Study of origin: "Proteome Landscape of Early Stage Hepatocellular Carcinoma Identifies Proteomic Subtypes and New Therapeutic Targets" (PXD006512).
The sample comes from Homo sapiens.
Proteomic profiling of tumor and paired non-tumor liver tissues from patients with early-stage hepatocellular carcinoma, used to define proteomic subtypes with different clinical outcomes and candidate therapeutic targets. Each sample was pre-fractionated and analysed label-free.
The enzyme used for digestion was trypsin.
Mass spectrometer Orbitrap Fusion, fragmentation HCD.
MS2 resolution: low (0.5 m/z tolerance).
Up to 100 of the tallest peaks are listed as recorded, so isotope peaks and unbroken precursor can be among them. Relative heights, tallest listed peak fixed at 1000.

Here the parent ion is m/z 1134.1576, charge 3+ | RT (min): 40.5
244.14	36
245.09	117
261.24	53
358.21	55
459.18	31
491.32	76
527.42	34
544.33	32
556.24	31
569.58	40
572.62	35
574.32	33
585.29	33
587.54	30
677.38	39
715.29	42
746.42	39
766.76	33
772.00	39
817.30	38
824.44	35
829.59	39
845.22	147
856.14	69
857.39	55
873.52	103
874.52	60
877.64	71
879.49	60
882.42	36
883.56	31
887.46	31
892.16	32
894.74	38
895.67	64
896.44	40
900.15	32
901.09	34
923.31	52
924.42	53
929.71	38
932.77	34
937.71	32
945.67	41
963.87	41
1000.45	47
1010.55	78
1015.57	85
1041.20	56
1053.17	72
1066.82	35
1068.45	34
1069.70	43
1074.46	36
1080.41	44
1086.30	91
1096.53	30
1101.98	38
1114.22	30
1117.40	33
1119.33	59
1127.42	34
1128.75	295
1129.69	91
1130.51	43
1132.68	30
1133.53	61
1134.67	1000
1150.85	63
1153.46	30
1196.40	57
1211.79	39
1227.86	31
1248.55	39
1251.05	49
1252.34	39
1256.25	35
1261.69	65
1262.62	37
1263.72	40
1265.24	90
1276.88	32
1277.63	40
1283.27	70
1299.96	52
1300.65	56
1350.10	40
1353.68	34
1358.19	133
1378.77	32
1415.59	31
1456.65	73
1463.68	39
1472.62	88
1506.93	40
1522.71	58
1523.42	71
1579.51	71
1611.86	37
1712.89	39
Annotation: 261.24 (y2); 491.32 (y4); 677.38 (y6); 873.52 (y8); 1010.55 (y9); 845.22 (y15++); 895.67 (y16++); 817.30 (y22+++); 245.09 (b2); 358.21 (b3); 459.18 (b4); 574.32 (b5); 824.44 (b7); 1153.46 (b10); 1353.68 (b12); 1611.86 (b14); 1712.89 (b15); 1127.42 (b20++); 1196.40 (b21++); 244.14 (y2-NH3); 556.24 (b5-H2O); 1015.57 (y18-H2O++ or y27+++); 874.52 (y8 iso1)
Rank 1: DELTDLDQSNVTEETPEGEEHHPVADTENK plus a sodium ion in place of a proton (+21.982 Da), site not determined
Confidence in the match: 0.90
Protein match: Isoform 3 of SERPINE1 mRNA-binding protein 1 (SERBP1, Q8NC51-3) | Taxon: Homo sapiens